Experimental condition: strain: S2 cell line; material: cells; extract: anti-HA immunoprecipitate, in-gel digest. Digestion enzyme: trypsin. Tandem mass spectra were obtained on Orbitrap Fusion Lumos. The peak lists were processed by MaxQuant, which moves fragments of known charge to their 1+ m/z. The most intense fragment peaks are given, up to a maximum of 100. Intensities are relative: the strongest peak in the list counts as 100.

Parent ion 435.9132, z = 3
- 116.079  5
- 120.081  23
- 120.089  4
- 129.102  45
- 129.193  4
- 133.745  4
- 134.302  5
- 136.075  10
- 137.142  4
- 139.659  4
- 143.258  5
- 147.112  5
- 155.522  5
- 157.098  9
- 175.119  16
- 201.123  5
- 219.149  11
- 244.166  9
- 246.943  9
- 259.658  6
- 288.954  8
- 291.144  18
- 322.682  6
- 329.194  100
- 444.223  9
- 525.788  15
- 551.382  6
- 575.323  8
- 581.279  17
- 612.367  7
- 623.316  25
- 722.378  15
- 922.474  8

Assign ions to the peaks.
175.119 (y1); 329.194 (y3); 444.223 (y4); 581.279 (y5); 291.144 (y5 2+); 922.474 (y8); 525.788 (y9 2+); 575.323 (y10 2+); 157.098 (b2); 612.367 (b6); 129.102 (a2)

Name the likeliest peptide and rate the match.
1) GVVKDIIHDPGR: 0.99